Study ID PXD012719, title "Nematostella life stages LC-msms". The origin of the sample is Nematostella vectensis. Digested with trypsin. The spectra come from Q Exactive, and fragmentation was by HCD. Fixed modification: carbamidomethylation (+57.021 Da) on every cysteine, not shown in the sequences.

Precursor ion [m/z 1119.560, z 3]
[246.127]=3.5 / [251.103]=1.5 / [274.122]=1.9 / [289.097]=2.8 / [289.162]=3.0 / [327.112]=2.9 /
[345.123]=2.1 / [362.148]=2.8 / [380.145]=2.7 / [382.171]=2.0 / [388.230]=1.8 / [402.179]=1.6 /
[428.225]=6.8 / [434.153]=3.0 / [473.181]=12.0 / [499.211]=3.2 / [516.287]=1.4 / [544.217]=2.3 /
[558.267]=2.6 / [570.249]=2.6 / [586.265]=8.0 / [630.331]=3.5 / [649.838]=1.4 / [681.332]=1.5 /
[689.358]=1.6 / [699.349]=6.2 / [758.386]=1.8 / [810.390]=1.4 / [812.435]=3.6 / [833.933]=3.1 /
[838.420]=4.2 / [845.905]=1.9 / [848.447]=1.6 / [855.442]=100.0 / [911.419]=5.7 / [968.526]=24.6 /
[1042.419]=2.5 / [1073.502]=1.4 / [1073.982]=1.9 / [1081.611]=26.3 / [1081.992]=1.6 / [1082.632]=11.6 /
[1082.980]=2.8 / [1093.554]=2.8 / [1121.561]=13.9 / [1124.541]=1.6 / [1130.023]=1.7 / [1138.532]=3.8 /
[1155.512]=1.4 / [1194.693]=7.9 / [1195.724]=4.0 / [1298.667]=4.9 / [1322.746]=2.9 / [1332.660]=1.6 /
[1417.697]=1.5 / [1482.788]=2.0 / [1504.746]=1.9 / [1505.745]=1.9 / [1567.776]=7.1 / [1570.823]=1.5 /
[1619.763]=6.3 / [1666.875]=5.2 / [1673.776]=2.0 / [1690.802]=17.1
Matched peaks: 289.162 y2 +NR; 388.230 y3 +V; 516.287 y4 +Q; 630.331 y5 +N; 758.386 y6 +Q; 855.442 y7 +P; 428.225 y7 2+; 968.526 y8 +I; 1081.611 y9 +I; 1194.693 y10 +I; 1322.746 y11 +Q; 1482.788 y12 +C; 1666.875 y14 +PS; 833.933 y14 2+; 274.122 b2 +CI; 434.153 b3 +C; 911.419 b7; 1121.561 b9 +PI; 1332.660 b11 +PN; 1504.746 b13 +TA; 1619.763 b14 +D; 810.390 b14 2+; 1690.802 b15 +A; 845.905 b15 2+; 1081.992 b19 2+; 1138.532 b20 2+ +I; 838.420 y7-NH3; 1673.776 b15-NH3; 1130.023 b20-NH3 2+; 246.127 a2; 289.097 int CQ; 327.112 int PSC-H2O; 345.123 int PSC; 402.179 int CQI; 473.181 int PSCQ; 499.211 int PNTAD; 570.249 int PNTADA; 586.265 int PSCQI; 681.332 int PQNQVN; 699.349 int PSCQII; 1505.745 b13 isotope
First choice: CICLLNHPIPNTADAPSCQIIIPQNQVNR, very high, 99%
Modified residues: only the fixed ones
Formula: C142H234N44O44S3
Calculated mass: 3355.6588 Da
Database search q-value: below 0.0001
Source protein: Rab GDP dissociation inhibitor (NEMVEDRAFT_v1g163393, A7RW44)
Protein's organism: Nematostella vectensis
Observed mass: 3355.658 Da